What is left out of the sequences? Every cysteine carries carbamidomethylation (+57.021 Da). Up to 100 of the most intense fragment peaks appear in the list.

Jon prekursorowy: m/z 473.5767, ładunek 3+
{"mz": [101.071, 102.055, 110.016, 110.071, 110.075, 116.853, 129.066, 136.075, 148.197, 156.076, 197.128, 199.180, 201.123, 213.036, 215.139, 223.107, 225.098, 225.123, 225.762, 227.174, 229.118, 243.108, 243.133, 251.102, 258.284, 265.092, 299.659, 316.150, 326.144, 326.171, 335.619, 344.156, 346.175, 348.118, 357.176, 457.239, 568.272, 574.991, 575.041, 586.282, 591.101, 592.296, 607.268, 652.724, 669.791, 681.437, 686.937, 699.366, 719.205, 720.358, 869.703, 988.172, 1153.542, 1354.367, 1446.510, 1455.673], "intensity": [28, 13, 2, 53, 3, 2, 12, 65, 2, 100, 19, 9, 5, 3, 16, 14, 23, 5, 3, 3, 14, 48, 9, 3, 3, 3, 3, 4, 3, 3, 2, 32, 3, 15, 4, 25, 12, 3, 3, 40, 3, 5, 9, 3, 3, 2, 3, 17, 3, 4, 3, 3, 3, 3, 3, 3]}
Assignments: 156.076 = y1 +H, 243.108 = y2 +S, 344.156 = y3 +T, 457.239 = y4 +I, 586.282 = y5 +E, 699.366 = y6 +I, 129.066 = b2 +GA, 357.176 = b4 +LD, 607.268 = b6 +SY, 720.358 = b7 +L, 225.098 = y2-H2O, 326.144 = y3-H2O, 568.272 = y5-H2O, 101.071 = a2, 197.128 = int. IT-H2O, 199.180 = int. LI-CO, 201.123 = int. LD-CO, 215.139 = int. IT, 223.107 = int. SY-CO, 225.123 = int. IE-H2O, 227.174 = int. LI, 229.118 = int. LD, 243.133 = int. IE, 251.102 = int. SY, 316.150 = int. LDS, 102.055 = immonium E, 110.071 = immonium H, 136.075 = immonium Y
Rank 1: GALDSYLIEITSH
Estimated confidence: 99%
Mods: none; Chemical formula: C63H99N15O22; Monoisotopic mass: 1417.7089 Da; Precursor mass error: -0.4 ppm; Explained intensity: 86%; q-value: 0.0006; Protein match: 6-phosphogluconate dehydrogenase, decarboxylating (Bm13964, A0A1I9G2L1); Residues: 279-291; Order not fixed by the main ion series: G1-A2, L3-D4, S5-Y6

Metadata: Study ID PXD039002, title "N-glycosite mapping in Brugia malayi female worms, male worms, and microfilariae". Species: Brugia malayi. Sample conditions: material: whole worms; time: adult female; treatment: PNGase F deglycosylation in 18O water; extract: total tryptic peptides (no enrichment). Protease for the digest: trypsin. How were the spectra acquired? On Q Exactive, using HCD.